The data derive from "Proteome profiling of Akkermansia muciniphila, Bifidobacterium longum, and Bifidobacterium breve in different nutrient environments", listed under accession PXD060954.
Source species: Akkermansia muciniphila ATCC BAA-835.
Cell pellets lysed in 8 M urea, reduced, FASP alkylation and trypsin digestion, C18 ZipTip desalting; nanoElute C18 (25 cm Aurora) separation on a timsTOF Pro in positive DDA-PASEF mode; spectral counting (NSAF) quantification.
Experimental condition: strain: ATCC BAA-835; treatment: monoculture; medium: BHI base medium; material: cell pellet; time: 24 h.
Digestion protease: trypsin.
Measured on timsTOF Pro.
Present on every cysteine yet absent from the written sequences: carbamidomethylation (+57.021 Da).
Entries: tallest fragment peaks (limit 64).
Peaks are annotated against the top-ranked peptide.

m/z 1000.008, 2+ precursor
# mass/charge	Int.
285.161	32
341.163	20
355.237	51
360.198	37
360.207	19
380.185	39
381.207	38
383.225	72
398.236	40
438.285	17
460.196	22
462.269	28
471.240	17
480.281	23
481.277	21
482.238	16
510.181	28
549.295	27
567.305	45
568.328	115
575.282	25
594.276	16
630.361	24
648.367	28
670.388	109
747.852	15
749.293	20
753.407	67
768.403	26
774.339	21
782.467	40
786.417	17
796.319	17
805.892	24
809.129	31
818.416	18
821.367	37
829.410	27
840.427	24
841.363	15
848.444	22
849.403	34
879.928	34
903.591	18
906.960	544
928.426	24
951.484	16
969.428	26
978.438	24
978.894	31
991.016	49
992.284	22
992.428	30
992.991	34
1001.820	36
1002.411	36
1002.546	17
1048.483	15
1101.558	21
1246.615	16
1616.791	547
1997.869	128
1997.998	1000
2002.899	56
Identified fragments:
mz,ion
383.225,b4
462.269,b5-H2O
480.281,b5
549.295,b6-H2O
567.305,b6
575.282,y10^2
648.367,b7-H2O
670.388,y6
753.407,b8
768.403,y7-NH3
906.960,y17^2
991.016,parent-H2O^2
1246.615,y11
1616.791,y15
Candidates:
1) SVPVPSVSPSYNDTPLSPR | 90%
Modified residues: none; Formula: C88H139N23O30; Calculated mass: 1998.0058 Da; Matched intensity: 39%; Cleavages seen: 7 of 18; Protein match: Polysaccharide deacetylase family protein (CXU22_08435, A0A2N8HCZ0); Location: 59-77; Organism: Akkermansia muciniphila; Measured neutral mass: 1998.001 Da